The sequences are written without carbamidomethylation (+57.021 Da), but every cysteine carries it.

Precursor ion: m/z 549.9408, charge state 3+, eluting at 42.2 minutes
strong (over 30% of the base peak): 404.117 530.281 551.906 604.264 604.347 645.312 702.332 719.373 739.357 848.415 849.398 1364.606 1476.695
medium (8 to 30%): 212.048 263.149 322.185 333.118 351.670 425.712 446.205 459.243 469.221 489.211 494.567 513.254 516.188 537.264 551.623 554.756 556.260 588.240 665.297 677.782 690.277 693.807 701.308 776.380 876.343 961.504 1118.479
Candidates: {"VAICDQLEDPKMTK": "probable"}
Mods: only the fixed ones
Intensity explained: 29%
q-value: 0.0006
Organism: Flavobacterium johnsoniae
Measured neutral mass: 1646.801 Da
What each peak is:
604.347 → y5
719.373 → y6
848.415 → y7
961.504 → y8
1364.606 → y11
739.357 → y12++

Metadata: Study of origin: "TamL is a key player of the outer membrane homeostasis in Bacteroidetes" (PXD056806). The sample was prepared from Flavobacterium johnsoniae. Digestion protease: trypsin. The measurements were made on timsTOF Pro.